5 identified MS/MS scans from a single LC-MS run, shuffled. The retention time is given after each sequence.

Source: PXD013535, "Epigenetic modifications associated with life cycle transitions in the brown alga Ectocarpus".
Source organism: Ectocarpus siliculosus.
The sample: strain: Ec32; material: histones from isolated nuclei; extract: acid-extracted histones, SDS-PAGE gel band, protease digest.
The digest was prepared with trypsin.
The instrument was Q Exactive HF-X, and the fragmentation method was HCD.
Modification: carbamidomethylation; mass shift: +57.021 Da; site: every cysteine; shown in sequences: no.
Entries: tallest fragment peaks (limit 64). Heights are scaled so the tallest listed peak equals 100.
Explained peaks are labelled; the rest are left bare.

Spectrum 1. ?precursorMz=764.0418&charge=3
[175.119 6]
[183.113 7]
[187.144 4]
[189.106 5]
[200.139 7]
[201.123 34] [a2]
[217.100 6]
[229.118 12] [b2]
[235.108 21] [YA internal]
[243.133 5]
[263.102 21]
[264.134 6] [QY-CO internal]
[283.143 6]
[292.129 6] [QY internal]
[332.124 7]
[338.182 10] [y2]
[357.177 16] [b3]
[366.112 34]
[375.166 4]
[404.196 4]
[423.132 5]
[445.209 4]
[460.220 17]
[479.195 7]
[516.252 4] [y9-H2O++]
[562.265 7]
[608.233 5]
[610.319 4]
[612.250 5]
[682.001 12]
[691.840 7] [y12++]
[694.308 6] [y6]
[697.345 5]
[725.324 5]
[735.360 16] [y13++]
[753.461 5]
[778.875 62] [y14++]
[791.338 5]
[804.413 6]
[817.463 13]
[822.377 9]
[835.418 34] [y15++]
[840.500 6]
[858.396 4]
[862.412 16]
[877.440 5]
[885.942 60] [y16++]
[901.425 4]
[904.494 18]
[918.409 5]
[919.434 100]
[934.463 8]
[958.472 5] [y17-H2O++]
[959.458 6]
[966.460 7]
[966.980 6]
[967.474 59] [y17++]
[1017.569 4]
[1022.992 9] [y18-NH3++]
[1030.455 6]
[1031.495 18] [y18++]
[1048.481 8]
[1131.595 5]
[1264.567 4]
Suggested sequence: N[Deamidated]IQYTISSYAVQARPSGDRY, probability 98%
Elution time: 70.4 minutes

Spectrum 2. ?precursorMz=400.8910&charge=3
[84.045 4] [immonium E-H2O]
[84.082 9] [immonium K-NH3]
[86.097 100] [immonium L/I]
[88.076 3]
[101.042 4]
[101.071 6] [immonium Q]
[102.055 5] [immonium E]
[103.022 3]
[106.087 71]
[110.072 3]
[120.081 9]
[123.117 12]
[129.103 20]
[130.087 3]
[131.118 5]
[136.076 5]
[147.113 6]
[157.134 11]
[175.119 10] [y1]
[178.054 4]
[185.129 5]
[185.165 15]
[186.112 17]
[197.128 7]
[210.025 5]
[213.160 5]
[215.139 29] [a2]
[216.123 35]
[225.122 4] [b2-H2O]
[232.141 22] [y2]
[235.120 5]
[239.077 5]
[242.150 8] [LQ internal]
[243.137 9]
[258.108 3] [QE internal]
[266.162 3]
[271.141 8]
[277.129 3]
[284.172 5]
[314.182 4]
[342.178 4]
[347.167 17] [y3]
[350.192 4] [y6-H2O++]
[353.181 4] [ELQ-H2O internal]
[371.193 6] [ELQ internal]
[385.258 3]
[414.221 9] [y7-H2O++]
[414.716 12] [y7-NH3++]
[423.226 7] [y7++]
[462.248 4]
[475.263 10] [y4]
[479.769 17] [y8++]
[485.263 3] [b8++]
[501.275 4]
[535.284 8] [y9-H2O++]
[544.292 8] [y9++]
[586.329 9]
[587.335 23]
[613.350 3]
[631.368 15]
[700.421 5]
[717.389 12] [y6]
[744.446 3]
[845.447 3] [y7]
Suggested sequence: LELQEIKN[Deamidated]GR, probability 99%
Elution time: 37.1 minutes

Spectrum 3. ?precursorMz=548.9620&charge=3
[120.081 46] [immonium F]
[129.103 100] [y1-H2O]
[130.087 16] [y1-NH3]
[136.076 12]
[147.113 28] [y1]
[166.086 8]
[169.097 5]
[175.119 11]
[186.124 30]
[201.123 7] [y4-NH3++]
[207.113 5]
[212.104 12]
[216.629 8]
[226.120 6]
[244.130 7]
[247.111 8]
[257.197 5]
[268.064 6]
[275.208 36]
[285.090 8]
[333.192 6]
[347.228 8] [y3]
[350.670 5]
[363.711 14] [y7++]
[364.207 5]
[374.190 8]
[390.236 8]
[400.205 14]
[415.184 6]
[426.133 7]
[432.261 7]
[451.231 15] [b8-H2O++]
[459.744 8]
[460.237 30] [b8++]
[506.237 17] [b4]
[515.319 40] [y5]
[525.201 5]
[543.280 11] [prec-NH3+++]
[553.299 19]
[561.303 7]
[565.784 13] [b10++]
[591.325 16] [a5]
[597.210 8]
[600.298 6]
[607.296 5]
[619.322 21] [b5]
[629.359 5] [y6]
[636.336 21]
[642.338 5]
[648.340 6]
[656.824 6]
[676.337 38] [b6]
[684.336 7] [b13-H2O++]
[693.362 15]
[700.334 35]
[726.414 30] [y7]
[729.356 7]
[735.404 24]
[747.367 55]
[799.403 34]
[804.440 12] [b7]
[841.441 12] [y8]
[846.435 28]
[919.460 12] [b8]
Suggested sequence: RDFSIGKN[Deamidated]PNPASIK, probability 99%
Elution time: 38.1 minutes

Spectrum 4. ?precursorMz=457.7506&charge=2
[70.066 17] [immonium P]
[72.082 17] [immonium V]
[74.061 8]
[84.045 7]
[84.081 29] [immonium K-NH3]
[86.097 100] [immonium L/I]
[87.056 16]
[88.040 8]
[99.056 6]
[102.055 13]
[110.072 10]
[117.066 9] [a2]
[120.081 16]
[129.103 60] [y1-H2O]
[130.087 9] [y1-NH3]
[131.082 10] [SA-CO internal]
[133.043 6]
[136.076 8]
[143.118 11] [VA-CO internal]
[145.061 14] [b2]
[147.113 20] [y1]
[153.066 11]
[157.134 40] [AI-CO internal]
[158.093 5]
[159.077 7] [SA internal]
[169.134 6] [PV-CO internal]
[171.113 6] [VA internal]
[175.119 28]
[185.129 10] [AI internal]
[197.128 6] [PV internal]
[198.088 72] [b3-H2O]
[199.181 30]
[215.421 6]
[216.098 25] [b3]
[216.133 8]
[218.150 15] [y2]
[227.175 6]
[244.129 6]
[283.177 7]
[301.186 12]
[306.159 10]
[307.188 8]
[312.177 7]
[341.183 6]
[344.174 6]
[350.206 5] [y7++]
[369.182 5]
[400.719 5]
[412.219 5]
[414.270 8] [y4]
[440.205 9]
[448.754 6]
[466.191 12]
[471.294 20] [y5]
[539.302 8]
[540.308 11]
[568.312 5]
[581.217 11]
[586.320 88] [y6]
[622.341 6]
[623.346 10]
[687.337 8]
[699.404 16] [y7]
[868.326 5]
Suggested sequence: GSAIN[Deamidated]GPVAK, probability 99%
Elution time: 26.2 minutes

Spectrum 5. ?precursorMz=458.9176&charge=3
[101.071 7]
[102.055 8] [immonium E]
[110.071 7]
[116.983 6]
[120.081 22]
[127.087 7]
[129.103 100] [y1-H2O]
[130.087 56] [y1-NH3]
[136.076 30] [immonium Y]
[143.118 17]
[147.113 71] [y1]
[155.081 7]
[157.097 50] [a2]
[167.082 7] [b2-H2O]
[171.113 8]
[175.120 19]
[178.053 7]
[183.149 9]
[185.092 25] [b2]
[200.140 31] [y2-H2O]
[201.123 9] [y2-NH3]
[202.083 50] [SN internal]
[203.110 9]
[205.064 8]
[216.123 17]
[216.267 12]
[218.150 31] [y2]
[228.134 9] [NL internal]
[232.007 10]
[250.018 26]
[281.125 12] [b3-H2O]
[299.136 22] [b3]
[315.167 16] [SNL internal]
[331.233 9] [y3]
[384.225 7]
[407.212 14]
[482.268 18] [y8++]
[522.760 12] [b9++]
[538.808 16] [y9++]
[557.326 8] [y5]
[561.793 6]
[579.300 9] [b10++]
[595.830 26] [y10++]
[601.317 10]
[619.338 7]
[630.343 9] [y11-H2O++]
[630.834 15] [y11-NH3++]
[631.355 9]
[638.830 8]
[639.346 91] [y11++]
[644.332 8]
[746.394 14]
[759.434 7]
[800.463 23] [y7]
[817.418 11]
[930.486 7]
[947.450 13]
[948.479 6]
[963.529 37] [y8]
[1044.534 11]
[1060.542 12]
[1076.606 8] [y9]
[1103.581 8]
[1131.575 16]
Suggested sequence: PSNLYSRPELAK, probability 99%
Elution time: 33.8 minutes